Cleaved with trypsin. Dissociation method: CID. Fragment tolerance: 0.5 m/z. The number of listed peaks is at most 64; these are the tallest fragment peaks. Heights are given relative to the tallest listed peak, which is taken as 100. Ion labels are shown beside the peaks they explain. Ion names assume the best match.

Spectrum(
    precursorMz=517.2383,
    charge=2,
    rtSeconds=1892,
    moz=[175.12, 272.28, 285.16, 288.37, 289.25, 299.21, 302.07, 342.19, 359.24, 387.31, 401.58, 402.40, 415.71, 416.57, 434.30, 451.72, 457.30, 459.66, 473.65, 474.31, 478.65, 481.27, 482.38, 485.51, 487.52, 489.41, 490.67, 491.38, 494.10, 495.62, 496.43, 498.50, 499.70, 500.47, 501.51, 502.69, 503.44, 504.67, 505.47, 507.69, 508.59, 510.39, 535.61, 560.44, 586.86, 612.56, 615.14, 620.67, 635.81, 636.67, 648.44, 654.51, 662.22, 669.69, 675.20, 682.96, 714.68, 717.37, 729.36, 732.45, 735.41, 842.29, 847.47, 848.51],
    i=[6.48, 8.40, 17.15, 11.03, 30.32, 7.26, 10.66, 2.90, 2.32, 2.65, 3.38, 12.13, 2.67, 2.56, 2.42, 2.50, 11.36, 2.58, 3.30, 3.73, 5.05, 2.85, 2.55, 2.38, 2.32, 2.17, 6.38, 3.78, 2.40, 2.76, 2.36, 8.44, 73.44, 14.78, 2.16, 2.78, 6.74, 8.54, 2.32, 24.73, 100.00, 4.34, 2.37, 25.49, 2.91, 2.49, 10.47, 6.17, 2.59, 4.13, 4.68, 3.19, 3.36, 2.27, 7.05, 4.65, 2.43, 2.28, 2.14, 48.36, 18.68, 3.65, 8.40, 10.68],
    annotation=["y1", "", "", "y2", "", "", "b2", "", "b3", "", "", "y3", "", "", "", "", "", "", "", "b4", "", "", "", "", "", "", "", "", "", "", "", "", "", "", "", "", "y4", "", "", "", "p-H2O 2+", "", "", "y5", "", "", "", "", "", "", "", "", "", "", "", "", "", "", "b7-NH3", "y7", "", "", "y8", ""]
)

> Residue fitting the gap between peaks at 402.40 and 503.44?
The residue mass of threonine (T) is 101.05, which matches the gap of 101.04.

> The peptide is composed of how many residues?
9 amino acid residues.

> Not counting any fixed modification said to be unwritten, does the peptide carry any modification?
No, there is none to report.

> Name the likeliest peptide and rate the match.
WDGDGTNLR
ID confidence: near certain, 99%

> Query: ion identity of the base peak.
m/z 508.59 corresponds to p-H2O 2+, i.e. the whole peptide after loss of water.

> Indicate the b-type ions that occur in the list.
b2, b3 and b4.

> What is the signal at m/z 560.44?
The ion y5 gives the peak at m/z 560.44; it corresponds to the last 5 residues (GTNLR), charge 1+.